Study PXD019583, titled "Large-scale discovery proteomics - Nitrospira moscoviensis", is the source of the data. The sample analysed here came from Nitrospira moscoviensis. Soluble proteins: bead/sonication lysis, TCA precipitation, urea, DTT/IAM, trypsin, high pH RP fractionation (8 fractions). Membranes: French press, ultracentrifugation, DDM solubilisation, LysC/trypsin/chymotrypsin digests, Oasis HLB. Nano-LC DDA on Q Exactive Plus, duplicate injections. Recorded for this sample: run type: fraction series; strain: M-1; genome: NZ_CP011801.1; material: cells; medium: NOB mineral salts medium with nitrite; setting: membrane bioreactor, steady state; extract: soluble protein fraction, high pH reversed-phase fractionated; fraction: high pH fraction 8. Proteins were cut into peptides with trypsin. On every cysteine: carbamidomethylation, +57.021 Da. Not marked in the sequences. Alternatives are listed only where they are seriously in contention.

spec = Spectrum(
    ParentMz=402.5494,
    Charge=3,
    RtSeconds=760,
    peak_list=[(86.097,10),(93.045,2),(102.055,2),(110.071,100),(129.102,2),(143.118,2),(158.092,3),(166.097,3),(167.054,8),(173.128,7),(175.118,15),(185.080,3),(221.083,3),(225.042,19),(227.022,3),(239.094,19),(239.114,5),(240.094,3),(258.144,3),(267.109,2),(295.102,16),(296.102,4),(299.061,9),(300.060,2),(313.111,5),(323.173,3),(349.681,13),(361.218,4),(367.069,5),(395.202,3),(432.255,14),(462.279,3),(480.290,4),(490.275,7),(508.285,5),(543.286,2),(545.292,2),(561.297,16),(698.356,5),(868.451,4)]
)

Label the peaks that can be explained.
mz,ion
175.118,y1
361.218,y3
432.255,y4
561.297,y5
698.356,y6
349.681,y6++
239.114,b2
395.202,b4
508.285,b5
323.173,b6++
158.092,y1-NH3
543.286,y5-H2O
490.275,b5-H2O
480.290,a5
258.144,TVG internal
267.109,HE internal
86.097,imm. L/I
102.055,imm. E
110.071,imm. H

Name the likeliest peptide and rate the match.
HTVGLHEASVR, 0.99